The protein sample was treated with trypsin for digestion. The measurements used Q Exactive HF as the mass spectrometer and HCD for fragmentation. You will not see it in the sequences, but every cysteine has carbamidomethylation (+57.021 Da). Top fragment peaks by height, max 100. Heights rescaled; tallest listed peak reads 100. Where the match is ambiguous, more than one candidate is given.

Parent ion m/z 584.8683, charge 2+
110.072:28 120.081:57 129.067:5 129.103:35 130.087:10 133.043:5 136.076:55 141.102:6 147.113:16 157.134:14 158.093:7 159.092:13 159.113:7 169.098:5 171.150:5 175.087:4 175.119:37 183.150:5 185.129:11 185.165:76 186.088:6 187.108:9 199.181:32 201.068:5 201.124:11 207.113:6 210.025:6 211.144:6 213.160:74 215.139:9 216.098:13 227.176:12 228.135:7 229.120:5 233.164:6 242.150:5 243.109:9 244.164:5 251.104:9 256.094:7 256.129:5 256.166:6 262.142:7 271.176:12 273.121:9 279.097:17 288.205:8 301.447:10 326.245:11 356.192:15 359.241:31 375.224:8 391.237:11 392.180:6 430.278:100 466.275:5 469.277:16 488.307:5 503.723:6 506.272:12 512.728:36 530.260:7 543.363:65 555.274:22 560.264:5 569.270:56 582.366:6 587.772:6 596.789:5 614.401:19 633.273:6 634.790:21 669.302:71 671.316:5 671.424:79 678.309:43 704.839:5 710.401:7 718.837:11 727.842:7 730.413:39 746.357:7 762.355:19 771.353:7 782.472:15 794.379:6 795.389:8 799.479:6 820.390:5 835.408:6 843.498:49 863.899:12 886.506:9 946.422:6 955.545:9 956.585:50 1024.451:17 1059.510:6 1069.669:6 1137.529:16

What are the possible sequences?
VLIINQILDK (confidence 99%)

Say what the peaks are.
129.103 (y1-H2O), 130.087 (y1-NH3), 147.113 (y1), 185.165 (a2), 213.160 (b2), 262.142 (y2), 326.245 (b3), 356.192 (int INQ), 375.224 (y3), 469.277 (int IINQ), 488.307 (y4), 730.413 (y6), 843.498 (y7), 956.585 (y8), 1069.669 (y9)
Probable co-eluting peptide: YDLAAHHSELMSVSQGAIAALR/4 at m/z 585.80, with 175.119 (y1), 279.097 (b2), 288.205 (y2), 359.241 (y3), 392.180 (b3), 430.278 (y4), 543.363 (y5), 614.401 (y6), 671.316 (b6), 671.424 (y7), 799.479 (y8), 1024.451 (b9), 1137.529 (b10)